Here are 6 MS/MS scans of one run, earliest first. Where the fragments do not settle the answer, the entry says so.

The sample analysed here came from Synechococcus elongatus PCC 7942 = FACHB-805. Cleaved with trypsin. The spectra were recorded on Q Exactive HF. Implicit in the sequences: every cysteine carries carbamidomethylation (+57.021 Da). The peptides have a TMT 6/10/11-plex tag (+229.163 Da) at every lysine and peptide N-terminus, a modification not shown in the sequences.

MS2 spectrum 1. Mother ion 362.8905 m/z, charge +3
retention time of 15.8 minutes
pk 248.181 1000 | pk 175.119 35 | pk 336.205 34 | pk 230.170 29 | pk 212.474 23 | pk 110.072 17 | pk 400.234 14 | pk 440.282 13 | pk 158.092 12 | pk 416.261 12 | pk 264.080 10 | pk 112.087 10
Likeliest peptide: ARVDQIR (prob. 90%)
Annotation: 112.087 (immonium R-NH3), 158.092 (y1-NH3+), 175.119 (y1+), 230.170 (tag ion), 336.205 (b4++), 400.234 (b5++), 416.261 (y3+), 440.282 (b2-NH3+)

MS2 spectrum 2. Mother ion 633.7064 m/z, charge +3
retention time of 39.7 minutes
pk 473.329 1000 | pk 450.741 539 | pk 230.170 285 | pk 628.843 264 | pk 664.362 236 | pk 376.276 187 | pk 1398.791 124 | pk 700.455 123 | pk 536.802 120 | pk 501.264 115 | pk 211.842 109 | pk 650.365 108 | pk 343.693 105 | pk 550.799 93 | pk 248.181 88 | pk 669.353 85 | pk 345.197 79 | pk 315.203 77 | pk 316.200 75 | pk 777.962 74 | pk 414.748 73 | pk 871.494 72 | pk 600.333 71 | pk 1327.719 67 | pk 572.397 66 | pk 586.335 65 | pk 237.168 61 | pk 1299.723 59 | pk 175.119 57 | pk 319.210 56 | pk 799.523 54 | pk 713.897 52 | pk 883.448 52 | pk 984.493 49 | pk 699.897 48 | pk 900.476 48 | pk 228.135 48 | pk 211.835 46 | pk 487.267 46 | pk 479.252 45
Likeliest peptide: DGQRVDTVVGAVPK (prob. 99%)
Annotation: 228.135 (internal-VGA), 230.170 (tag ion), 237.168 (y2++), 343.693 (b4++), 345.197 (b1+), 376.276 (y1+), 450.741 (b6++), 473.329 (y2+), 501.264 (b7++), 550.799 (b8++), 572.397 (y3+), 600.333 (b9++), 628.843 (b10++), 664.362 (b11++), 669.353 (b4-NH3+), 700.455 (y5+), 713.897 (b12++), 777.962 (y13++), 799.523 (y6+), 883.448 (b6-NH3+), 900.476 (b6+), 984.493 (b7-NH3+), 1299.723 (a11+), 1327.719 (b11+)

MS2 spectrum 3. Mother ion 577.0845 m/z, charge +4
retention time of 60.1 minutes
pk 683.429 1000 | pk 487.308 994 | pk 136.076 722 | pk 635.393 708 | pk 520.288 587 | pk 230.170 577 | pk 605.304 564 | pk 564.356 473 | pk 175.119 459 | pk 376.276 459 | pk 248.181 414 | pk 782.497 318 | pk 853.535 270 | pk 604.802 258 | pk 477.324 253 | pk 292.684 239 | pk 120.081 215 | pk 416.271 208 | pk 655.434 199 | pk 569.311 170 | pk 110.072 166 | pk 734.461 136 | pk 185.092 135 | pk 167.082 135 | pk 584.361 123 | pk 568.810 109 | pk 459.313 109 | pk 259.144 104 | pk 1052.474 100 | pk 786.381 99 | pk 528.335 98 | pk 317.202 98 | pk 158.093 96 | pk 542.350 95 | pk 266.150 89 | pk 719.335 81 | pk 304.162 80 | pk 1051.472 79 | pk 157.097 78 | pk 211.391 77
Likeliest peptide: SVAPVVAPSVGTNYVASTK (prob. 99%)
Annotation: 136.076 (immonium Y), 157.097 (internal-VG), 167.082 (internal-PS-H2O), 185.092 (internal-PS), 230.170 (tag ion), 317.202 (b1+), 376.276 (y1+), 416.271 (b2+), 459.313 (a3+), 477.324 (y2+), 487.308 (b3+), 564.356 (y3+), 584.361 (b4+), 635.393 (y4+), 655.434 (a5+), 683.429 (b5+), 734.461 (y5+), 782.497 (b6+), 853.535 (b7+)

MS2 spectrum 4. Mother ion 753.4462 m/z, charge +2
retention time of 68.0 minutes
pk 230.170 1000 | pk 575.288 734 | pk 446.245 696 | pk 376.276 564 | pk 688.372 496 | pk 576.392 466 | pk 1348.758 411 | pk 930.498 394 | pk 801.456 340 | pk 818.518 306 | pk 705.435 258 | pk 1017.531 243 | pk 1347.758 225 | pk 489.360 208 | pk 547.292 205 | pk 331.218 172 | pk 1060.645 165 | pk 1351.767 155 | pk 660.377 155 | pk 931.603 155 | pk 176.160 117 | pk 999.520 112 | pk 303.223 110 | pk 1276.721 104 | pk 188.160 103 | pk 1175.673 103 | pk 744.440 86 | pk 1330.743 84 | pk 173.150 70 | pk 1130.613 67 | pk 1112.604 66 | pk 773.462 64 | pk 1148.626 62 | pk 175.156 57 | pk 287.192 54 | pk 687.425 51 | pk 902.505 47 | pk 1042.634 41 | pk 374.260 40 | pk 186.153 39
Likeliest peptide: TDEILESLK (prob. 99%)
Annotation: 230.170 (tag ion), 303.223 (a1+), 331.218 (b1+), 376.276 (y1+), 446.245 (b2+), 489.360 (y2+), 547.292 (a3+), 575.288 (b3+), 576.392 (y3+), 660.377 (a4+), 687.425 (y4-H2O+), 688.372 (b4+), 705.435 (y4+), 744.440 (prec-H2O++), 773.462 (a5+), 801.456 (b5+), 818.518 (y5+), 902.505 (a6+), 930.498 (b6+), 931.603 (y6+), 999.520 (b7-H2O+), 1017.531 (b7+), 1042.634 (y7-H2O+), 1060.645 (y7+), 1112.604 (b8-H2O+), 1130.613 (b8+), 1175.673 (y8+)

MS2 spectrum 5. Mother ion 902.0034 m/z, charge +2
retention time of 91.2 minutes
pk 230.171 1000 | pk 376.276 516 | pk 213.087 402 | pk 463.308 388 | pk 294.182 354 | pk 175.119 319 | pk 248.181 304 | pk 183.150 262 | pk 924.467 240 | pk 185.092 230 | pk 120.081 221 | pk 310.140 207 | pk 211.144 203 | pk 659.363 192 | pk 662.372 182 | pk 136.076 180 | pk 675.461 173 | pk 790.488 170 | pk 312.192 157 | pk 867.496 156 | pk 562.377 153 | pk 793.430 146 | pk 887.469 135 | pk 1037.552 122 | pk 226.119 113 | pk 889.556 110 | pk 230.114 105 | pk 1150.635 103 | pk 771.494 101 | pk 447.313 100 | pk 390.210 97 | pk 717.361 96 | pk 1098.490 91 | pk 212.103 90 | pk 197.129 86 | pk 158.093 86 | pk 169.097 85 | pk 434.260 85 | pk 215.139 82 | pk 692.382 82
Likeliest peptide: STVANTLLDALNWR (prob. 60%); alternatively something else (prob. 40%)
Annotation: 158.093 (y1-NH3+), 175.119 (y1+), 230.171 (tag ion), 659.363 (y5+), 887.469 (y7+)

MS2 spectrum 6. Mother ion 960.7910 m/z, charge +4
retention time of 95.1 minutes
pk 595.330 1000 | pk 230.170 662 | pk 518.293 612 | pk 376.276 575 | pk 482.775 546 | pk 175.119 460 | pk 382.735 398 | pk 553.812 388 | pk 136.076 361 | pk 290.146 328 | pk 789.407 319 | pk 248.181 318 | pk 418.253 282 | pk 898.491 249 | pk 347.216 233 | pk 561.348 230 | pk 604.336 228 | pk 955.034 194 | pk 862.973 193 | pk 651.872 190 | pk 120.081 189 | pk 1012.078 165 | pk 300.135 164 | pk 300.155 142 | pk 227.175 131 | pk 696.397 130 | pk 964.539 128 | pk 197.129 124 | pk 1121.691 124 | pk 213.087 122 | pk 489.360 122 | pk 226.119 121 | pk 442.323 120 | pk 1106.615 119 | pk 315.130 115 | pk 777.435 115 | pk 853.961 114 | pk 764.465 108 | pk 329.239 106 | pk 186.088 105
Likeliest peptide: VIHNAAEAATLAQGEILIATQTSADYIEAIRK (prob. 90%)
Annotation: 136.076 (immonium Y), 186.088 (internal-NA), 227.175 (internal-IL), 230.170 (tag ion), 300.155 (internal-GEI), 315.130 (internal-QGE), 329.239 (b1+), 347.216 (b4++), 376.276 (y1+), 382.735 (b5++), 418.253 (b6++), 442.323 (b2+), 482.775 (b7++), 518.293 (b8++), 553.812 (b9++), 561.348 (y7++), 595.330 (b10-H2O++), 604.336 (b10++), 651.872 (b11-H2O++), 696.397 (b12++), 764.465 (b5+), 853.961 (y13-H2O++), 862.973 (y13++), 898.491 (y14++), 955.034 (y15++), 964.539 (b7+), 1106.615 (b9+), 1121.691 (y7+)